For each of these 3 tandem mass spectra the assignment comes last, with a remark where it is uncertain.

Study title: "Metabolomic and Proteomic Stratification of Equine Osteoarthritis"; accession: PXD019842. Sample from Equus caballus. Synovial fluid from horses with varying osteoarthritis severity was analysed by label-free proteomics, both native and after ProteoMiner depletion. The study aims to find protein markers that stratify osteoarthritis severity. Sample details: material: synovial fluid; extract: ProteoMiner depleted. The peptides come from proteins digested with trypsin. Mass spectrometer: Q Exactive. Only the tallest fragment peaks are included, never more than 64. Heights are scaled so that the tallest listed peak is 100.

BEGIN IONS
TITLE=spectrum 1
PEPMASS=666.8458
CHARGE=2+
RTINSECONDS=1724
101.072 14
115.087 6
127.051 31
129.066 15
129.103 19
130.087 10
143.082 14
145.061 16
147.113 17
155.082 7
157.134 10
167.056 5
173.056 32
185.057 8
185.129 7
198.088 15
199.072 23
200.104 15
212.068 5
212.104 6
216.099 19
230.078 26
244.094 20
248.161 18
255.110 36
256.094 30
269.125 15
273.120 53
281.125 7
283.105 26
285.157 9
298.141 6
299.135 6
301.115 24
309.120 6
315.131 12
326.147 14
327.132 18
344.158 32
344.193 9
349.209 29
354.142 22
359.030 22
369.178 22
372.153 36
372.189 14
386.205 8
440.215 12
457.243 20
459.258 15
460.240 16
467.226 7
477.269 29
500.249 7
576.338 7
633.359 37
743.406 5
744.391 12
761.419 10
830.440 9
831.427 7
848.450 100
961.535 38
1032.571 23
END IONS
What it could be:
1. QDGALSRMLDAR - 30%
Marked peaks:
101.072 a1
129.066 int. GA
145.061 int. DG-CO
157.134 int. AL-CO
173.056 int. DG
185.129 int. AL
216.099 a2
244.094 b2
273.120 a3
283.105 b3-H2O
301.115 b3
344.158 y3-NH3
354.142 b4-H2O
372.153 b4
457.243 y4-NH3
467.226 b5-H2O
743.406 y6-H2O
744.391 y6-NH3
761.419 y6
830.440 y7-H2O
831.427 y7-NH3
848.450 y7
961.535 y8
1032.571 y9

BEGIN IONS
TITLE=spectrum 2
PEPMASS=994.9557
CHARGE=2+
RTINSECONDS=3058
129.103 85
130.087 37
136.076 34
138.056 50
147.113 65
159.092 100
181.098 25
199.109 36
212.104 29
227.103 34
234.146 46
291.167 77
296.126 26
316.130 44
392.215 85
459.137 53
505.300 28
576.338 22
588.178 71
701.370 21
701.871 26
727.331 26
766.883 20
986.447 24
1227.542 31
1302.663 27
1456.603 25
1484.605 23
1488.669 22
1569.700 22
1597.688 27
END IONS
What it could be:
1. C(pyrocam)EWEVPRGC(cam)QQALTGSK - 70%
Marked peaks:
129.103 y1-H2O
130.087 y1-NH3
147.113 y1
159.092 immonium W
234.146 y2
291.167 y3
316.130 int. EW
392.215 y4
459.137 b3
505.300 y5
576.338 y6
588.178 b4
701.370 y13²⁺
701.871 y13²⁺ isotope
727.331 int. PRGC(cam)QQ
986.447 precursor-NH3²⁺
1302.663 y12
1484.605 b12
1569.700 a13
1597.688 b13

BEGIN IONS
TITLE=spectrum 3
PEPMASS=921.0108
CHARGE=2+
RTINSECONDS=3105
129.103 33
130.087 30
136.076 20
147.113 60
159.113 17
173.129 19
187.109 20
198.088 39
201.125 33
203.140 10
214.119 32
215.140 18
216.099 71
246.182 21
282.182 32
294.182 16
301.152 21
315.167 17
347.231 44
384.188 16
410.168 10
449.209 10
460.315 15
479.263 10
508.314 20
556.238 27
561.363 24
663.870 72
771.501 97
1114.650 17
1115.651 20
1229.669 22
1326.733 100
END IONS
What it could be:
1. LSVNTPN(deam)SQQPLTITVK - 90%
2. LSVNTPNSQQ(deam)PLTITVK - 5%
Precursor error: +7.0 ppm
Marked peaks under the best match:
129.103 y1-H2O
130.087 y1-NH3
147.113 y1
159.113 int. SV-CO
173.129 a2
187.109 int. SV
198.088 int. NT-H2O
201.125 b2
214.119 int. VN
215.140 int. LT
216.099 int. NT
246.182 y2
282.182 b3-H2O
301.152 int. SVN
315.167 int. VNT
347.231 y3
460.315 y4
556.238 int. PN(deam)SQQ
561.363 y5
663.870 y12²⁺
771.501 y7
1114.650 y10
1115.651 y10 isotope
1229.669 y11
1326.733 y12